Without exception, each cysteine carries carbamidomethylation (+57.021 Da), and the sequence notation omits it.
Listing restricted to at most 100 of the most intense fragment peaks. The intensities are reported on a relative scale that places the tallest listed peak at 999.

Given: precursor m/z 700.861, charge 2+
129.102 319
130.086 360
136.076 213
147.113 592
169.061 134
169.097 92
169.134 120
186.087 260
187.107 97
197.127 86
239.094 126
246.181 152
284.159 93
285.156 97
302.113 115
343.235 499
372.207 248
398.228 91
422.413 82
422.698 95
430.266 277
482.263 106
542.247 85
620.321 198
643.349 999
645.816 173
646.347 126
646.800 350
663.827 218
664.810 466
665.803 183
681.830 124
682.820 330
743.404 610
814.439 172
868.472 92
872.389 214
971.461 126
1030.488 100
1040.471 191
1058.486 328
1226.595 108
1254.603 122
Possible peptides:
  DWREDGIVSPVK: 99%
PTMs: none
Chemical formula: C62H97N17O20
Monoisotopic mass: 1399.7096 Da
Observed mass: 1399.707 Da
Fragment matches: 643.349 [y_11^2], 147.113 [y_1], 343.235 [y_3], 130.086 [y_1-NH3], 1058.486 [b_9], 129.102 [y_1-H2O], 430.266 [y_4], 872.389 [b_7], 1040.471 [b_9-H2O], 246.181 [y_2], 971.461 [b_8], 1254.603 [b_11], 169.134 [int(PV-CO)], 302.113 [b_2], 187.107 [int(VS)], 284.159 [int(VSP)], 169.097 [int(VS-H2O)], 197.127 [int(PV)]

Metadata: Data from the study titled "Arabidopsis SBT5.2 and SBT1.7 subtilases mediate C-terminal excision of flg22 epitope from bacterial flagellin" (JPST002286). Recorded for this sample: organism: Arabidopsis thaliana; strain: Columbia; material: native 2D gel piece of submerged culture medium; genotype: wild type; medium: B5 liquid medium with 1% sucrose; extract: in-gel Lys-C/trypsin digest. The peptides come from proteins digested with trypsin. Acquisition: HCD on Q Exactive.